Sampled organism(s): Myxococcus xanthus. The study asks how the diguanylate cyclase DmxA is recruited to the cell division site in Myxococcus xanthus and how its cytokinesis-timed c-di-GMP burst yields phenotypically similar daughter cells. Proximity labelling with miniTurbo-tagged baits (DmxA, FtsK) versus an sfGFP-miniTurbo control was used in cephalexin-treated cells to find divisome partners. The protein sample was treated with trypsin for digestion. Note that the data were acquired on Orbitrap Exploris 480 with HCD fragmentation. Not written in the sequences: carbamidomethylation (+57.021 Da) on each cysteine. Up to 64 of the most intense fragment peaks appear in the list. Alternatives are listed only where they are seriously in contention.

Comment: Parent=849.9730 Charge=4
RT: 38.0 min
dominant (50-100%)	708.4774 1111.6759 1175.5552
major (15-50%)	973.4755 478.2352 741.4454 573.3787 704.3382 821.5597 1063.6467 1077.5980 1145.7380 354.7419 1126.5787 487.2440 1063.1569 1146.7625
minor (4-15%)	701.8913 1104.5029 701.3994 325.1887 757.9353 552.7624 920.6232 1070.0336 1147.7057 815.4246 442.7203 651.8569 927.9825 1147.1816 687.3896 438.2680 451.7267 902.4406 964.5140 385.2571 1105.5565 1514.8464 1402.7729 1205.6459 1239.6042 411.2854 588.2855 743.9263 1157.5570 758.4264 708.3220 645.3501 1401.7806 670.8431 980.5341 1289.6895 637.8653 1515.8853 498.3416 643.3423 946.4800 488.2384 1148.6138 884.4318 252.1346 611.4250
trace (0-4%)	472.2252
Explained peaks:
385.2571: y(3) +PLR
498.3416: y(4) +L
611.4250: y(5) +I
708.4774: y(6) +P
354.7419: y(6)^2+
821.5597: y(7) +L
411.2854: y(7)^2+
920.6232: y(8) +V
1145.7380: y(10) +PQ
573.3787: y(10)^2+
1063.1569: y(19)^2+
1111.6759: y(20)^2+ +P
741.4454: y(20)^3+
1147.1816: y(21)^2+ +A
704.3382: b(8)
902.4406: b(10) +PT
451.7267: b(10)^2+
973.4755: b(11) +A
487.2440: b(11)^2+
1104.5029: b(12) +M
552.7624: b(12)^2+
1175.5552: b(13) +A
588.2855: b(13)^2+
1070.0336: b(22)^2+
1126.5787: b(23)^2+ +I
884.4318: b(10)-H2O
442.7203: b(10)-H2O^2+
478.2352: b(11)-H2O^2+
1157.5570: b(13)-H2O
252.1346: int(PPG)
325.1887: int(PQV)
438.2680: int(IPQV)
472.2252: int(PTAMA)
Proposed peptide: KGSAASAMPTAMAPPGLINKEDIPQVLPILPLR
Probability correct: 90%
Modified residues: none
Precursor error: -1.3 ppm
Observed mass: 3395.863 Da
Stretches of unproven order: K1-M8, P9-T10, P15-D22, P24-Q25, P31-R33